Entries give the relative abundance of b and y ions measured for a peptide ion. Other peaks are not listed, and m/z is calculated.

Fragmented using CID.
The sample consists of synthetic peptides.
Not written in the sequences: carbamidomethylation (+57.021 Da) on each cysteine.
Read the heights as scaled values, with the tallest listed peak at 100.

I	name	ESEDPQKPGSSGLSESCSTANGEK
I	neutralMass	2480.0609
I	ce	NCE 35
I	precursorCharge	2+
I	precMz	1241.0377
Peak m/z | Int. | assignment
----- | ----- | -----
686.26 | 2 | b6
706.34 | 2 | y7
814.36 | 1 | b7
898.41 | 3 | y18++
953.40 | 6 | y9
1010.97 | 100 | y20++
1068.48 | 6 | y21++
1133.00 | 1 | y22++
1167.98 | 2 | b23++
1169.47 | 3 | y11
1176.52 | 2 | y23++
1199.52 | 1 | b12
1339.58 | 2 | y13
1426.61 | 1 | y14
1528.68 | 2 | b15
1667.72 | 28 | y17
1795.81 | 2 | y18

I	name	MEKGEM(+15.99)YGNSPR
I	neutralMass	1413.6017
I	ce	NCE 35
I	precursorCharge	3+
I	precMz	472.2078
Peak m/z | Int. | assignment
----- | ----- | -----
136.59 | 1 | y2++
175.12 | 2 | y1
261.09 | 9 | b2
272.17 | 5 | y2
347.17 | 9 | y6++
359.20 | 13 | y3
361.65 | 12 | b6++
389.19 | 2 | b3
420.69 | 6 | y7++
443.18 | 15 | b7++
513.72 | 5 | y9++
528.71 | 7 | b9++
530.27 | 36 | y5
572.23 | 3 | b10++
575.25 | 4 | b5
577.77 | 37 | y10++
642.29 | 100 | y11++
693.33 | 20 | y6
722.28 | 9 | b6
885.35 | 2 | b7

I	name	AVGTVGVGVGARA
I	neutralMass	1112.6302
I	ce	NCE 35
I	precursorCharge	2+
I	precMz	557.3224
Peak m/z | Int. | assignment
----- | ----- | -----
171.11 | 3 | b2
228.13 | 3 | b3
246.16 | 5 | y2
315.19 | 2 | y7++
317.19 | 7 | y3
329.18 | 9 | b4
343.70 | 3 | y8++
374.21 | 29 | y4
393.24 | 4 | y9++
428.25 | 24 | b5
443.76 | 3 | y10++
472.27 | 20 | y11++
473.28 | 13 | y5
485.27 | 9 | b6
512.80 | 100 | b12++
521.80 | 58 | y12++
530.30 | 68 | y6
584.34 | 16 | b7
629.37 | 12 | y7
641.36 | 7 | b8
686.39 | 70 | y8
740.43 | 13 | b9
785.46 | 23 | y9
797.45 | 6 | b10
868.49 | 3 | b11
886.51 | 3 | y10
943.53 | 19 | y11

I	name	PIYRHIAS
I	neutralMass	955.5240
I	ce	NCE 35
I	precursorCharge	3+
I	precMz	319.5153
Peak m/z | Int. | assignment
----- | ----- | -----
106.05 | 14 | y1
177.09 | 5 | y2
211.14 | 2 | b2
290.17 | 6 | y3
292.17 | 4 | y5++
334.19 | 31 | b5++
374.21 | 6 | b3
390.73 | 53 | b6++
426.25 | 100 | b7++
427.23 | 41 | y4
430.24 | 9 | y7++
667.37 | 4 | b5

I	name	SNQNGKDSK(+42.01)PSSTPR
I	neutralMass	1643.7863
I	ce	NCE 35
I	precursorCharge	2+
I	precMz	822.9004
Peak m/z | Int. | assignment
----- | ----- | -----
272.17 | 9 | y2
330.14 | 2 | b3
373.22 | 5 | y3
444.18 | 4 | b4
451.24 | 1 | y8++
460.25 | 6 | y4
501.21 | 5 | b5
547.28 | 3 | y5
601.31 | 5 | y11++
629.30 | 5 | b6
636.79 | 1 | b12++
644.34 | 100 | y6
658.33 | 12 | y12++
687.32 | 2 | b13++
722.36 | 11 | y13++
744.33 | 18 | b7
779.38 | 12 | y14++
814.44 | 97 | y7
831.36 | 1 | b8
901.47 | 49 | y8
1001.46 | 35 | b9
1016.50 | 51 | y9
1098.52 | 2 | b10
1144.60 | 9 | y10
1185.55 | 3 | b11
1201.62 | 19 | y11
1272.58 | 5 | b12
1315.66 | 10 | y12
1373.63 | 7 | b13

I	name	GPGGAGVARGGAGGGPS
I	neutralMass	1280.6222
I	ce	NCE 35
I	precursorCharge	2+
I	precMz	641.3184
Peak m/z | Int. | assignment
----- | ----- | -----
203.10 | 13 | y2
212.10 | 3 | b3
260.12 | 6 | y3
269.12 | 4 | b4
317.15 | 2 | y4
340.16 | 16 | b5
374.17 | 10 | y5
393.70 | 2 | y10++
397.18 | 9 | b6
445.20 | 6 | y6
454.74 | 1 | b12++
471.74 | 1 | y12++
483.25 | 3 | b13++
496.25 | 10 | b7
502.23 | 7 | y7
511.76 | 3 | b14++
535.77 | 4 | y14++
540.27 | 10 | b15++
559.25 | 19 | y8
564.28 | 5 | y15++
567.29 | 8 | b8
588.80 | 23 | b16++
612.81 | 13 | y16++
715.35 | 28 | y9
723.39 | 26 | b9
780.41 | 10 | b10
786.39 | 100 | y10
837.43 | 11 | b11
885.45 | 17 | y11
908.47 | 37 | b12
942.48 | 63 | y12
965.49 | 15 | b13
1013.51 | 13 | y13
1022.51 | 21 | b14
1070.53 | 5 | y14
1079.53 | 41 | b15
1127.56 | 11 | y15

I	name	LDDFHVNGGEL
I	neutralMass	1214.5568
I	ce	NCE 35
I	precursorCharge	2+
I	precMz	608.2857
Peak m/z | Int. | assignment
----- | ----- | -----
229.12 | 13 | b2
261.14 | 8 | y2
314.64 | 3 | b5++
318.17 | 3 | y3
344.15 | 8 | b3
363.18 | 2 | y7++
364.17 | 2 | b6++
375.19 | 7 | y4
421.20 | 3 | b7++
436.72 | 5 | y8++
449.71 | 5 | b8++
478.22 | 15 | b9++
489.23 | 15 | y5
491.21 | 18 | b4
494.23 | 15 | y9++
542.74 | 100 | b10++
551.74 | 41 | y10++
588.30 | 43 | y6
628.27 | 15 | b5
725.36 | 18 | y7
727.34 | 38 | b6
841.38 | 33 | b7
872.43 | 8 | y8
898.41 | 13 | b8
955.43 | 26 | b9
987.45 | 23 | y9
1084.47 | 39 | b10
1102.48 | 13 | y10